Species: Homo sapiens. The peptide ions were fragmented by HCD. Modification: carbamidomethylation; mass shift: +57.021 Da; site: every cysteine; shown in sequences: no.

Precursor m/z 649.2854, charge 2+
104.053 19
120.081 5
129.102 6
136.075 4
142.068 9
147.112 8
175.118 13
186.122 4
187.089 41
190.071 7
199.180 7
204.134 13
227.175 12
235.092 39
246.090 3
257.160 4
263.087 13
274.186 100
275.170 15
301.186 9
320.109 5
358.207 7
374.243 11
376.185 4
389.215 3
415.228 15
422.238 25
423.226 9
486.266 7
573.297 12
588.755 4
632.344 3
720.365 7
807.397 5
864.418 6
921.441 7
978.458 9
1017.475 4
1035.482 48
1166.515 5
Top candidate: MMGGGGSFSAGGPGK
Chance of being right: 99%
Calculated monoisotopic mass: 1296.5591 Da; From protein: Mitochondrial-processing peptidase subunit alpha (PMPCA, Q10713); Protein's organism: Homo sapiens; Order taken from the database: none
Ions assigned:
y13: 1035.48
a2: 235.09
M immonium: 104.05
y5: 415.23
y2: 204.13
b2: 263.09
y7: 573.30
y3: 301.19
y12: 978.46
y1: 147.11
y8: 720.37
y6: 486.27
y4: 358.21
y11: 921.44
y10: 864.42
y1-H2O: 129.10
F immonium: 120.08
y14: 1166.52
y9: 807.40
b3: 320.11
y2-H2O: 186.12
y13-H2O: 1017.48
internal MGG: 246.09